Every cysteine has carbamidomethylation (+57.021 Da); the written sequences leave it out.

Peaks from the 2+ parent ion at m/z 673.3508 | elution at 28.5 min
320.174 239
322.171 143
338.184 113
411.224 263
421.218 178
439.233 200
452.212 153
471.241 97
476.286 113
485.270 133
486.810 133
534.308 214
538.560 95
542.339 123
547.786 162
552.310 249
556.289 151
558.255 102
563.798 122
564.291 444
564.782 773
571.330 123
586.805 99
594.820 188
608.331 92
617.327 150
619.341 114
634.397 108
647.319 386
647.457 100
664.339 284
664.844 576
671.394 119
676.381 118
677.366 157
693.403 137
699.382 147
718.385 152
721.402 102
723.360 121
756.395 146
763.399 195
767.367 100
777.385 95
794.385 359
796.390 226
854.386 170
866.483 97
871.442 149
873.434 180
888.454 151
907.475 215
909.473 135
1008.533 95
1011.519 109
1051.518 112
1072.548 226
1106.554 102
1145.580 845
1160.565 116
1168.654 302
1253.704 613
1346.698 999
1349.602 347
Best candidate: ECKKTFTLYR, 0.45; something unlisted, 0.55
Fragment ions:
y2-18: 320.17
y2: 338.18
y4-18: 534.31
y4: 552.31
b5: 647.32
prec-18^2: 664.34
prec-17^2: 664.84
y5: 699.38
b6: 794.39
b8: 1008.53

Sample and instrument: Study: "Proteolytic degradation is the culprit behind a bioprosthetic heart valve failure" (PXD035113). The sample comes from Homo sapiens. Digestion protease: trypsin. Run on maXis.